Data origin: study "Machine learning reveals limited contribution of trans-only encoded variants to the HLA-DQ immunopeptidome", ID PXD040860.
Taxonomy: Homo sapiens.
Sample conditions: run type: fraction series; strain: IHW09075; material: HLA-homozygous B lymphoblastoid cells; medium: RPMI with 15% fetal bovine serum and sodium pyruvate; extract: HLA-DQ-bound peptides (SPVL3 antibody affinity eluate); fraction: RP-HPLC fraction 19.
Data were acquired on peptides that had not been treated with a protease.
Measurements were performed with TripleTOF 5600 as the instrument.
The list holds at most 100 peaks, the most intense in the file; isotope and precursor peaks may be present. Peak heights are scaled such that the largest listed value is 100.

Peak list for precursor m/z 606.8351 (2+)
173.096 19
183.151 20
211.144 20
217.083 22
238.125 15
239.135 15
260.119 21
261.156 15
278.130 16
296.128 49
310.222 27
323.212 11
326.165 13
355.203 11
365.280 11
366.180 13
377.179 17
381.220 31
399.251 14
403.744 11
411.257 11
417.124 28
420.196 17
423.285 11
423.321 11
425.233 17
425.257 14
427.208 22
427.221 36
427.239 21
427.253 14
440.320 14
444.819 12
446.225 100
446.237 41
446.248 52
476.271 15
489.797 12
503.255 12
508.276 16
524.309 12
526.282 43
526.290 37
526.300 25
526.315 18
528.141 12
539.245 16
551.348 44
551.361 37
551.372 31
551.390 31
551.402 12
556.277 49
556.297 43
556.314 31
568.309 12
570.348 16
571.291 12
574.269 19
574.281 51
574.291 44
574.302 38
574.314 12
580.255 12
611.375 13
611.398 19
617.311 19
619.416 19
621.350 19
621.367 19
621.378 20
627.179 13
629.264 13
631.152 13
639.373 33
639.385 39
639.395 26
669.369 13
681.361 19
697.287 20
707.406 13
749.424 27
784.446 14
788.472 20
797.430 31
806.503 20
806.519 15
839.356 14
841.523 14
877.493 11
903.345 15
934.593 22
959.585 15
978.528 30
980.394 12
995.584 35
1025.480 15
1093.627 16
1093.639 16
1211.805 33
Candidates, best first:
1. DTPIVIQPASAT, confident
PTMs: none; Formula: C53H89N13O19; Theoretical neutral mass: 1211.6398 Da; Share of listed intensity explained: 24%; Cleavages seen: 5 of 11; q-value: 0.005
Peaks accounted for: 446.225 y5 | 574.281 y6 | 217.083 b2 | 427.221 b4 | 526.290 b5 | 639.373 b6 | 173.096 y2-H2O | 556.277 y6-H2O | 669.369 y7-H2O | 296.128 b3-H2O | 508.276 b5-H2O | 621.367 b6-H2O | 749.424 b7-H2O | 611.375 a6 | 411.257 internal TPIV | 551.361 internal PIVIQ